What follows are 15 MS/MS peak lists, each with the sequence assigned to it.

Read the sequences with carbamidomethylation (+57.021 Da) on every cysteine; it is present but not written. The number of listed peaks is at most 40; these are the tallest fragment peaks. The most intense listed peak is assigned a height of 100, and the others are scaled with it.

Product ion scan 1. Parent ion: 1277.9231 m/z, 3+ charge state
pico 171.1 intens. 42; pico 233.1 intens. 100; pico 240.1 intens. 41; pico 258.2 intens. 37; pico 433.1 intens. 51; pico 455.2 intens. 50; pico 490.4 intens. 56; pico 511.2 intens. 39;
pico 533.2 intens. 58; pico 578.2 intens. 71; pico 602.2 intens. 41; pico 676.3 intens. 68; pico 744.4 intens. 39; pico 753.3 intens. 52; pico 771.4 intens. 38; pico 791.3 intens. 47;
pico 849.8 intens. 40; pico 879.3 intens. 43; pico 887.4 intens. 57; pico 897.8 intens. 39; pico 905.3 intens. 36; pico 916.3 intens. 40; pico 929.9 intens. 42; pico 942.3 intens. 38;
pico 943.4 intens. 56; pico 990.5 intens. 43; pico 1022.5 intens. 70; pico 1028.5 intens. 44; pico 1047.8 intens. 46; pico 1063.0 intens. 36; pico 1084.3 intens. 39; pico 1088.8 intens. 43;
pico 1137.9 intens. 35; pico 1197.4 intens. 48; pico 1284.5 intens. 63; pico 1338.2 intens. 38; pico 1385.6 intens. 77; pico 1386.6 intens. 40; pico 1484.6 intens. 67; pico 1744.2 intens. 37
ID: FISDDISYGDTEDKVSFLDTVVTSEYNDGETIEK
P(correct): 90%
Alternative assignments: -
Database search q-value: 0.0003; Neutral mass: 3830.747 Da; Order not shown by the fragments: F1-D5, S7-V21, E25-Y26, G29-E30, T31-K34
Assignments: a2 at 233.1, y12 at 1385.6, b5 at 578.2, y6 at 676.3, y13 at 1484.6, y11 at 1284.5, y4 at 490.4, y10 at 1197.4, y7 at 791.3, y28+++ at 1047.8, y12 iso1 at 1386.6, y8 at 905.3

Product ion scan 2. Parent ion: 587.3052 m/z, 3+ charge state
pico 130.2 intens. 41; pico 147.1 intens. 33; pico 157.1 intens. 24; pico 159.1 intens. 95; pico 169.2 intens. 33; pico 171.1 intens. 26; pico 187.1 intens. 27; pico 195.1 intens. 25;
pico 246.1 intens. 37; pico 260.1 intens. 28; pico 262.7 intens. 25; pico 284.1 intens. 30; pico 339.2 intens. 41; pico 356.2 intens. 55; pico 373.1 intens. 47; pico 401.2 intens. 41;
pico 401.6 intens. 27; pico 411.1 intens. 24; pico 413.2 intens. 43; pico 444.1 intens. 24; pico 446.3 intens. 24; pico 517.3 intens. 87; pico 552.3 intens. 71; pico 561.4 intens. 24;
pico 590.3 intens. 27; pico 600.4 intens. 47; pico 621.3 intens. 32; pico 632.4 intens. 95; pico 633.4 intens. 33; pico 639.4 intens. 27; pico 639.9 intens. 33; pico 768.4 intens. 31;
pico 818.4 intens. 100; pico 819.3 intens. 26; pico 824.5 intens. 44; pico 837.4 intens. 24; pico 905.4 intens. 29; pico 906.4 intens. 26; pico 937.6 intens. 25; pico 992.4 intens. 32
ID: KVQPVSESSWDAWIK
P(correct): 99%
Alternative assignments: -
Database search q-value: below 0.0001; Neutral mass: 1758.894 Da; Order not shown by the fragments: K1-Q3, P4-V5
Assignments: y6 at 818.4, Imm-W at 159.1, y5 at 632.4, y4 at 517.3, b5 at 552.3, b3 at 356.2, b3-NH3 at 339.2, y1 at 147.1, y5 iso1 at 633.4, y8 at 992.4, b6-H2O at 621.3, b7 at 768.4, y7 at 905.4, y2 at 260.1, b6 at 639.4, y6 iso1 at 819.3, y9++ at 561.4, y3 at 446.3, b8-H2O at 837.4

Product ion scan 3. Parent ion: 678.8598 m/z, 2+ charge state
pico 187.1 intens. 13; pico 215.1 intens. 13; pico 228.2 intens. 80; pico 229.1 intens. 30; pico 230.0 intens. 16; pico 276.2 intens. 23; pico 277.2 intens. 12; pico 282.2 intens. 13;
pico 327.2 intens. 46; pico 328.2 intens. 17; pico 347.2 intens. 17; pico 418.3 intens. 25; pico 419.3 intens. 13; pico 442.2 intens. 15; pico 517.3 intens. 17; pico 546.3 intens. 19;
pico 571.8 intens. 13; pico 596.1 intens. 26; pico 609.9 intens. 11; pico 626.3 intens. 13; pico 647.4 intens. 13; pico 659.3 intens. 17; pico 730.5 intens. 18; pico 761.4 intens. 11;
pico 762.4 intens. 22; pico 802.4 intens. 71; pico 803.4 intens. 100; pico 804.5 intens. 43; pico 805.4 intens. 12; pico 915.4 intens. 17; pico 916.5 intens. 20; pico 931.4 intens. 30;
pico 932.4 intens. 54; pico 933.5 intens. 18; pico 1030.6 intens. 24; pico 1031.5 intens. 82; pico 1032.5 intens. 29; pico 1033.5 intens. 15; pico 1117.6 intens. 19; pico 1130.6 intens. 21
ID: LNVVEPTQAETR
P(correct): 90%
Alternative assignments: -
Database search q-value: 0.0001; Neutral mass: 1355.705 Da; Order not shown by the fragments: L1-N2, P6-E10, T11-R12
Assignments: b2 at 228.2, y7 at 802.4, b3 at 327.2, y8 at 931.4, y9 at 1030.6, y2 at 276.2

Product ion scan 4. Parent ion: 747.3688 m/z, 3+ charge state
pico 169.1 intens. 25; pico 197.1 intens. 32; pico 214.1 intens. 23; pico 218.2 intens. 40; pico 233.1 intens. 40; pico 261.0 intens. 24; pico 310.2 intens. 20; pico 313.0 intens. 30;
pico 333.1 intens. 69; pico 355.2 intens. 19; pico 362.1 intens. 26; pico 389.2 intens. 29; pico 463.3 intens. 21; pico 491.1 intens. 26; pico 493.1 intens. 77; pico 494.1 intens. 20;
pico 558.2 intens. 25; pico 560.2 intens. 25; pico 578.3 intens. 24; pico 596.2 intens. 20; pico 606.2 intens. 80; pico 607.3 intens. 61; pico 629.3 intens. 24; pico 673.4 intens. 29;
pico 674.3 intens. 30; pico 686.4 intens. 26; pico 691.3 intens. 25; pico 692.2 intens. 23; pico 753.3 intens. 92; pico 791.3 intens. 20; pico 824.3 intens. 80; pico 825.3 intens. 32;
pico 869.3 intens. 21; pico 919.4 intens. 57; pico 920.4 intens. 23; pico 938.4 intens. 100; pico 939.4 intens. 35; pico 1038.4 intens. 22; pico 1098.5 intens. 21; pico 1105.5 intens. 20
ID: VNPYTESLIDAVNAFICDAK
P(correct): 90%
Alternative assignments: -
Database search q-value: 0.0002; Neutral mass: 2239.085 Da; Order not shown by the fragments: V1-N2, P3-S7, L8-V12, A19-K20
Assignments: y8 at 938.4, y6 at 753.3, y5 at 606.2, y7 at 824.3, y4 at 493.1, y3 at 333.1, y2 at 218.2, y8 iso1 at 939.4, y7 iso1 at 825.3, b2-NH3 at 197.1, b5-NH3 at 558.2, b2 at 214.1, b19-H2O++ at 1038.4, y4 iso1 at 494.1, b7 at 791.3

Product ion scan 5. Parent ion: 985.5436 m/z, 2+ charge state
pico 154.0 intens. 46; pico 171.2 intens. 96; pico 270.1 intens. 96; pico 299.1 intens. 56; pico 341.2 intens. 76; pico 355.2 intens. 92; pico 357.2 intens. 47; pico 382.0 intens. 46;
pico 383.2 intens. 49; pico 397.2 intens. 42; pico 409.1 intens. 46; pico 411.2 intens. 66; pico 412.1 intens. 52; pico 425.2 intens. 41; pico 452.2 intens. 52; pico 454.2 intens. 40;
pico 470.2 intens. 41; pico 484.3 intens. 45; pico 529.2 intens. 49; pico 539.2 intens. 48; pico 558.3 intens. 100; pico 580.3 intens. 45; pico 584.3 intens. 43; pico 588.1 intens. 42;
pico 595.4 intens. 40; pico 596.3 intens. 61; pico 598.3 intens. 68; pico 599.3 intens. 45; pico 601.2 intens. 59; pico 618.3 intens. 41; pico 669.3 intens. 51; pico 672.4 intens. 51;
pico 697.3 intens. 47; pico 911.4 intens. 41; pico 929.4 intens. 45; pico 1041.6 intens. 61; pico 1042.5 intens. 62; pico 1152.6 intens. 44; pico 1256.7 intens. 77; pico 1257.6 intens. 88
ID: LEGTEAISQLQELANLLK
P(correct): 90%
Alternative assignments: -
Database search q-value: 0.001; Neutral mass: 1969.073 Da; Order not shown by the fragments: L1-A6, S8-Q9, Q11-L13, A14-K18
Assignments: y5 at 558.3, y3-H2O at 355.2, y11 at 1256.7, b10 at 1042.5, y9 at 1041.6, b6 at 601.2, b4-H2O at 383.2, b9 at 929.4, b9-H2O or y8-NH3 at 911.4

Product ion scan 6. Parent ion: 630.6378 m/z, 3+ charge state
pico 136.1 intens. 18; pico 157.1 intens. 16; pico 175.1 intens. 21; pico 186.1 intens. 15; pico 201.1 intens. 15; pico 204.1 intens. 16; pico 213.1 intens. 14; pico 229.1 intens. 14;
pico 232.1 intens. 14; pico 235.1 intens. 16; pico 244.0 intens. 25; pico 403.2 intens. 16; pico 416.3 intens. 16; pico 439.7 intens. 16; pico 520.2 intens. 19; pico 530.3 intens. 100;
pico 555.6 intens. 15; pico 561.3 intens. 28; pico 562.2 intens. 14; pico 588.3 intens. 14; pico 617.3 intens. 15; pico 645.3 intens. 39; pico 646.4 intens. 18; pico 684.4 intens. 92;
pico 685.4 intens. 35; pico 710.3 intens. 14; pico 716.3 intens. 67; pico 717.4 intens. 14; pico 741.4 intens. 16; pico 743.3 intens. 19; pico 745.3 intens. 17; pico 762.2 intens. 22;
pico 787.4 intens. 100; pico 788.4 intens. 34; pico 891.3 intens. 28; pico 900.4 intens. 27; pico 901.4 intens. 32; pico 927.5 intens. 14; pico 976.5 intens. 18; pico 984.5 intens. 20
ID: FENENQEVIAADGANLR
P(correct): 99%
Alternative assignments: -
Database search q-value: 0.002; Neutral mass: 1888.892 Da; Order not shown by the fragments: F1-E4, N5-Q6, G13-L16
Assignments: y8 at 787.4, y5 at 530.3, y7 at 716.3, y6 at 645.3, y8 iso1 at 788.4, b7 at 891.3, y9 at 900.4, b6 at 762.2, y1 at 175.1, b4 at 520.2, y6 iso1 at 646.4, y14-H2O++ at 741.4, y1-H2O at 157.1, b5-NH3 at 617.3, y7 iso1 at 717.4

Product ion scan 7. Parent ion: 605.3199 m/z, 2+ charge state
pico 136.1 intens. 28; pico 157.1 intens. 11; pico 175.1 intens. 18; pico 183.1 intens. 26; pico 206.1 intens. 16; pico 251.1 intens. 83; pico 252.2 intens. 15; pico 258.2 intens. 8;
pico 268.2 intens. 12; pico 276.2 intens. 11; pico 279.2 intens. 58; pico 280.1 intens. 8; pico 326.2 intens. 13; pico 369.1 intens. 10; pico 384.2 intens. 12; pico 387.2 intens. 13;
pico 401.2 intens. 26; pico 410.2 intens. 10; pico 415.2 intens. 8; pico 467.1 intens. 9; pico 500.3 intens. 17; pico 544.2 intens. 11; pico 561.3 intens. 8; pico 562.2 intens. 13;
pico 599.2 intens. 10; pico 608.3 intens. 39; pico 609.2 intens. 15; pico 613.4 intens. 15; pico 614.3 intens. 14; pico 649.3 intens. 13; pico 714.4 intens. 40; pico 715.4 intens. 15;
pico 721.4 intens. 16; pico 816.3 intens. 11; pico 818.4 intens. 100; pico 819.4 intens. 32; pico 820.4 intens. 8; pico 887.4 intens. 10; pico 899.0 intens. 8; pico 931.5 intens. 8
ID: MFIPIGFEQK
P(correct): 90%
Alternative assignments: -
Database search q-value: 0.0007; Neutral mass: 1208.625 Da; Order not shown by the fragments: M1-F2, G6-K10
Assignments: y7 at 818.4, a2 at 251.1, b2 at 279.2, y5 at 608.3, y7 iso1 at 819.4, y6 at 721.4, y5 iso1 at 609.2, y3-NH3 at 387.2, y2-NH3 at 258.2, y8 at 931.5

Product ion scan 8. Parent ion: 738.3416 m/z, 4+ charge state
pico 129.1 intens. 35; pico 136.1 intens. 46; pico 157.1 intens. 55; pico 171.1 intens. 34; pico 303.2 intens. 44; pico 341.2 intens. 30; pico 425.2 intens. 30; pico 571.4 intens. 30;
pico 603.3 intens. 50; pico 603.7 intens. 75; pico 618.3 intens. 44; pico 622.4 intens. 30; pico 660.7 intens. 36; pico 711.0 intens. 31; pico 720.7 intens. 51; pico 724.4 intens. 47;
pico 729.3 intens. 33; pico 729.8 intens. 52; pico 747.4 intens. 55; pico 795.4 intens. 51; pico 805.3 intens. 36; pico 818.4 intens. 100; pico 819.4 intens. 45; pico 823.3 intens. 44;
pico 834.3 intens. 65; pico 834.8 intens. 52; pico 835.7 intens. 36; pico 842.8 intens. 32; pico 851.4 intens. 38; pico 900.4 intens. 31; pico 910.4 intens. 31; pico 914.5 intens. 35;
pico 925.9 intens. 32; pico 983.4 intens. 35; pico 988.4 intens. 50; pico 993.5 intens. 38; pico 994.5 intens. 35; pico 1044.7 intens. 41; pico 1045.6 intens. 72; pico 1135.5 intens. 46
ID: QITFHDNHDDIYQGMFGIAEAEDKR
P(correct): 90%
Alternative assignments: -
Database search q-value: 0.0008; Neutral mass: 2949.337 Da; Order not shown by the fragments: Q1-H8, D9-G14, G17-I18, A21-D23, K24-R25
Assignments: y7 at 818.4, y6 at 747.4, y1-H2O at 157.1, y9 at 988.4, b6-H2O at 724.4, Imm-Y at 136.1, y10 at 1135.5, y7 iso1 at 819.4, y2 at 303.2, y5 at 618.3, b8 at 993.5, b14++ at 842.8

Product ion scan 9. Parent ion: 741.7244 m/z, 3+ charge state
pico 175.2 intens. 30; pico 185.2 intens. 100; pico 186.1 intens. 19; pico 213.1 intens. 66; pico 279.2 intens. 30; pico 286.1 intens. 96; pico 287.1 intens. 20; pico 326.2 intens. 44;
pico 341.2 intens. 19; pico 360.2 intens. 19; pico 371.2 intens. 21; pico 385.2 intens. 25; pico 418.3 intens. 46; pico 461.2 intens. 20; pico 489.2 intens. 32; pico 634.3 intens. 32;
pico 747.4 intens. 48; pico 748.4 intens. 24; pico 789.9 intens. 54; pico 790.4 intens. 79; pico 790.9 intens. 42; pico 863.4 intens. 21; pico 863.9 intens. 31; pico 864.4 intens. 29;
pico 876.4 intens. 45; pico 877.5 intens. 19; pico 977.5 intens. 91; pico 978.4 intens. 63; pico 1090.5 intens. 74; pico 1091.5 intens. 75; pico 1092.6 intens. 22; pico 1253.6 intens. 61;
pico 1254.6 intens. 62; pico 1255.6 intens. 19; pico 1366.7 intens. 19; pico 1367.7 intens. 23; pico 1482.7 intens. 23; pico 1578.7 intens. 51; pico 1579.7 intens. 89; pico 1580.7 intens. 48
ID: VLGDIFPDLYLTELTDKDR
P(correct): 99%
Alternative assignments: -
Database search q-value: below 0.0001; Neutral mass: 2222.151 Da; Order not shown by the fragments: V1-L2, G3-D4, P7-D8, T15-D16, K17-D18
Assignments: a2 at 185.2, y8 at 977.5, y13++ at 790.4, y9 at 1090.5, b2 at 213.1, y8 iso1 at 978.4, y10 at 1253.6, y13 at 1578.7, y6 at 747.4, y3 at 418.3, y7 at 876.4, y8++ at 489.2, y5 at 634.3, y14++ at 863.9, y1 at 175.2, b4 at 385.2, y6 iso1 at 748.4, y7 iso1 at 877.5, y11 at 1366.7

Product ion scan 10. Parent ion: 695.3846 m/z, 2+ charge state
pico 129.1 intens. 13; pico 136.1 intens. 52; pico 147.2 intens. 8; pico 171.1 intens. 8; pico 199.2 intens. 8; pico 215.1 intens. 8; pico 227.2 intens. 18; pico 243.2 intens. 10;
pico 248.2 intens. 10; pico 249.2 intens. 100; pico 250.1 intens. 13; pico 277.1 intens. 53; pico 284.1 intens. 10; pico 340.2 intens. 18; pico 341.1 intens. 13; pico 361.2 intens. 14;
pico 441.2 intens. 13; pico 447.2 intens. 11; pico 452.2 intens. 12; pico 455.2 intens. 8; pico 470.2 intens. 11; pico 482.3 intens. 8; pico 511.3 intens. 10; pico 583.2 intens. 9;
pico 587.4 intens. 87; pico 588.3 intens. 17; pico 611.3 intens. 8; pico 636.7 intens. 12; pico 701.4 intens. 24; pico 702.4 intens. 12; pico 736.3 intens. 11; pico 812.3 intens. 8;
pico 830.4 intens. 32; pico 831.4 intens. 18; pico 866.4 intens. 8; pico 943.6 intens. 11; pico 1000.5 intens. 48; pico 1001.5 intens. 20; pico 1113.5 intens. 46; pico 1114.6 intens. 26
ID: YILGIENPEITK
P(correct): 99%
Alternative assignments: -
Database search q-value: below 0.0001; Neutral mass: 1388.755 Da; Order not shown by the fragments: Y1-I2, P8-E9
Assignments: a2 at 249.2, y5 at 587.4, b2 at 277.1, y9 at 1000.5, y10 at 1113.5, y7 at 830.4, y10 iso1 at 1114.6, y6 at 701.4, y9 iso1 at 1001.5, y7 iso1 at 831.4, y5 iso1 at 588.3, y3 at 361.2, y1-H2O at 129.1, y6 iso1 at 702.4, y8 at 943.6, b4 at 447.2, y2 at 248.2, y1 at 147.2, y7-H2O at 812.3

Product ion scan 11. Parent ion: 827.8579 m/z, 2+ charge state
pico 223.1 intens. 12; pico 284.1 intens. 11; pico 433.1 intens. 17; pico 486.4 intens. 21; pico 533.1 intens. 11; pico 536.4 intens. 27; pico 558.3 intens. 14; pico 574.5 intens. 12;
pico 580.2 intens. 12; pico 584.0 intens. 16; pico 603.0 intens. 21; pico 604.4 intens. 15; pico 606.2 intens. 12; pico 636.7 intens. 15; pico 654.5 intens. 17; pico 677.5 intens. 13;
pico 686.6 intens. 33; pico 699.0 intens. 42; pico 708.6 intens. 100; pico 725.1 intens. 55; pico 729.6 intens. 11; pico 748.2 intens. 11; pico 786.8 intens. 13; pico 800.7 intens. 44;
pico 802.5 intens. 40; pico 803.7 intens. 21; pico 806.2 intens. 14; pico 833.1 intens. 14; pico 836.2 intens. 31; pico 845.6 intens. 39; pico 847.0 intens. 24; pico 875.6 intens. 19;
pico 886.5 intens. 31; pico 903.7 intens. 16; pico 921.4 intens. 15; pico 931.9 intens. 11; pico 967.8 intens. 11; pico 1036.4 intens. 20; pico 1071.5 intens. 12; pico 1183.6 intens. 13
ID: INDEFDETSGDADVK
P(correct): 90%
Alternative assignments: -
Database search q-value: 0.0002; Neutral mass: 1653.701 Da; Order not shown by the fragments: I1-E4, E7-S9, G10-K15
Assignments: y10 at 1036.4, y9 at 921.4, y6 at 604.4, y11 at 1183.6

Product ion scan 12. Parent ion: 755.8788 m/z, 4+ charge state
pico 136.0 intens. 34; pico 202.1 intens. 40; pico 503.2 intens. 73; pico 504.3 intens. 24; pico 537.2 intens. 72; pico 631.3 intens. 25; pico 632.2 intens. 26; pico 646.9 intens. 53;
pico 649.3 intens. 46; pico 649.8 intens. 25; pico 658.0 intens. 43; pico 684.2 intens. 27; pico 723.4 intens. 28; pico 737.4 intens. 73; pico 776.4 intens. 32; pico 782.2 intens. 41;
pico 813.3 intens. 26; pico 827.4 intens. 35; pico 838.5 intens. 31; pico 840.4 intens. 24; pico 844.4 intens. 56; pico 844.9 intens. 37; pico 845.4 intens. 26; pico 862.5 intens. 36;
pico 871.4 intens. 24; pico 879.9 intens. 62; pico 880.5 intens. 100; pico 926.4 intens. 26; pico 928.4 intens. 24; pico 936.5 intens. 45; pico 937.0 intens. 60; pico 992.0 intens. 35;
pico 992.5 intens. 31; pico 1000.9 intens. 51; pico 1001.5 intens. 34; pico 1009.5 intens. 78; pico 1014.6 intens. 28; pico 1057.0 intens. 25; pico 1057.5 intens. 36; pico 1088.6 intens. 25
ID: SNIQSSYQIQLANQNQGQRPIDFSQR
P(correct): 90%
Alternative assignments: -
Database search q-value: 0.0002; Neutral mass: 3019.486 Da; Order not shown by the fragments: S1-N2, I3-Q8, N13-Q14, N15-R19, P20-D22, F23-R26
Assignments: y4 at 537.2, y15++ at 879.9, y16++ at 937.0, y14++ at 844.4, y17++ at 1000.9, b2 at 202.1, y18++ at 1057.5, y7 at 862.5, Imm-Y at 136.0, y12++ at 723.4, y15-H2O++ or y15-NH3++ at 871.4

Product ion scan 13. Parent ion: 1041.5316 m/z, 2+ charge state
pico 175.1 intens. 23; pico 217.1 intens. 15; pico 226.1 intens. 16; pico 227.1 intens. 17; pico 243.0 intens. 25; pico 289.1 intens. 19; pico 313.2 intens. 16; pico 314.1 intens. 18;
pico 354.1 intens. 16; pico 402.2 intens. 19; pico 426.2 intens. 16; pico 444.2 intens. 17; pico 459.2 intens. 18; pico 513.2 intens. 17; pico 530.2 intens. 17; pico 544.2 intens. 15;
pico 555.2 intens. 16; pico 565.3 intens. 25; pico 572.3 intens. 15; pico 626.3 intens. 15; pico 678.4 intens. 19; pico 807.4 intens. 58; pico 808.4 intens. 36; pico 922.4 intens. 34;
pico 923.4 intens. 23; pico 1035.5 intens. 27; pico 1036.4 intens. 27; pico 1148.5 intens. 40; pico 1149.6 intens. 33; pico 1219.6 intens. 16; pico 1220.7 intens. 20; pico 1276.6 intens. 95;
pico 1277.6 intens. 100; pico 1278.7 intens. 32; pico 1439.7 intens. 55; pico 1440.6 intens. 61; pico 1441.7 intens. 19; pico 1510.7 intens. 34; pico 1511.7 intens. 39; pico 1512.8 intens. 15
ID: LSENQAYGALIDELYLNR
P(correct): 99%
Alternative assignments: -
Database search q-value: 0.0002; Neutral mass: 2081.049 Da; Order not shown by the fragments: L1-N4
Assignments: y11 at 1276.6, y12 iso1 at 1440.6, y6 at 807.4, y12 at 1439.7, y9 at 1148.5, y13 iso1 at 1511.7, y6 iso1 at 808.4, y7 at 922.4, y13 at 1510.7, y9 iso1 at 1149.6, y8 at 1035.5, y4 at 565.3, y1 at 175.1, y7 iso1 at 923.4, y3 at 402.2, y5 at 678.4, y2 at 289.1, b4 at 444.2, b5-NH3 at 555.2, y10 at 1219.6, b4-H2O at 426.2, a5 at 544.2, b5 at 572.3, b6-NH3 at 626.3

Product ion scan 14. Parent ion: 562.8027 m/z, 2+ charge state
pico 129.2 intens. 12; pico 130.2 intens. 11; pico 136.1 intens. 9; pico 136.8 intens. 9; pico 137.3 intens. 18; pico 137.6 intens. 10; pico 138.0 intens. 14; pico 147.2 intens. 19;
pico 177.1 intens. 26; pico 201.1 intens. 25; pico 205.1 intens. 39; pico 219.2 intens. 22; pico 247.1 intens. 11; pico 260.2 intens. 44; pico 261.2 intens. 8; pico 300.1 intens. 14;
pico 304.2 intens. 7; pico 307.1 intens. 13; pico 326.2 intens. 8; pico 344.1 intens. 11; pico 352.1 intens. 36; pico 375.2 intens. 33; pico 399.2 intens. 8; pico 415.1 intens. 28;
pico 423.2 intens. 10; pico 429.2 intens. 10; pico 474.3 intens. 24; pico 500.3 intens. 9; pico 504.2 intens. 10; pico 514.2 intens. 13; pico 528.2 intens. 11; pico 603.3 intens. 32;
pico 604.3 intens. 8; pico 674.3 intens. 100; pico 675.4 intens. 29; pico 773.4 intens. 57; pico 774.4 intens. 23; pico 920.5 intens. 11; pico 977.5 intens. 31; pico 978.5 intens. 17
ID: FGFVAEVDLK
P(correct): 99%
Alternative assignments: -
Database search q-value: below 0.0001; Neutral mass: 1123.591 Da; Order not shown by the fragments: none
Assignments: y6 at 674.3, y7 at 773.4, y2 at 260.2, b2 at 205.1, b3 at 352.1, y3 at 375.2, y5 at 603.3, y9 at 977.5, y6 iso1 at 675.4, a2 at 177.1, y4 at 474.3, y7 iso1 at 774.4, y1 at 147.2, y1-H2O at 129.2, y8 at 920.5, b5-H2O at 504.2, a4 at 423.2, b6++ at 326.2, y5 iso1 at 604.3

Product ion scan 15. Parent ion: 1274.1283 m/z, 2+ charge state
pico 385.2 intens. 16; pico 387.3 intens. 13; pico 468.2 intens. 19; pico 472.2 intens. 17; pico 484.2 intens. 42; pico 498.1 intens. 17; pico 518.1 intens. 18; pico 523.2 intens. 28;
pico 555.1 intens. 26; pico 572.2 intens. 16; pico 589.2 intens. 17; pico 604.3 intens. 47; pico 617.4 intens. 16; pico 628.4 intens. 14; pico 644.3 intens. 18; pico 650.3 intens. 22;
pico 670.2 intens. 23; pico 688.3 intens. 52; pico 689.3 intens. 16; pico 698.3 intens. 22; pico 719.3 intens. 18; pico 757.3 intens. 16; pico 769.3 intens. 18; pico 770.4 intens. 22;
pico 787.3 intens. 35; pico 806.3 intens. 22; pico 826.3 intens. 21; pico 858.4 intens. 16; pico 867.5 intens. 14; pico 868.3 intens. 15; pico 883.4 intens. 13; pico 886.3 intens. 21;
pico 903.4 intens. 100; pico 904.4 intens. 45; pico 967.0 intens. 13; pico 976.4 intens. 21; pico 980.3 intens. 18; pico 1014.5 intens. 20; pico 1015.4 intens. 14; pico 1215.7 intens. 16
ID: VDGETGEVVGIFEAIQPSDTDLGAK
P(correct): 90%
Alternative assignments: -
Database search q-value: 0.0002; Neutral mass: 2546.242 Da; Order not shown by the fragments: V1-E7, G10-E13, A14-Q16, T20-K25
Assignments: y9 at 903.4, b7 at 688.3, y6 at 604.3, y9 iso1 at 904.4, b5-H2O at 484.2, b8 at 787.3, b7-H2O at 670.2, y8 at 806.3, b9 at 886.3, y10-NH3 or y20-H2O++ at 1014.5, b8-H2O at 769.3, y7 at 719.3, a9 at 858.4, b7 iso1 at 689.3, y12 at 1215.7, b9-H2O at 868.3

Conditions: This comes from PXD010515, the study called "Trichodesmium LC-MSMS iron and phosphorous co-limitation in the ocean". Organism: Trichodesmium erythraeum IMS101. Proteins extracted, embedded in polyacrylamide tube gel, reduced, alkylated, trypsin digested, peptides extracted; label-free LC-MS/MS on Orbitrap Fusion. Conditions of this sample: strain: IMS101. Proteins were cut into peptides with trypsin. Acquisition instrument: Orbitrap Fusion. Fragment m/z values are accurate only to about 0.5.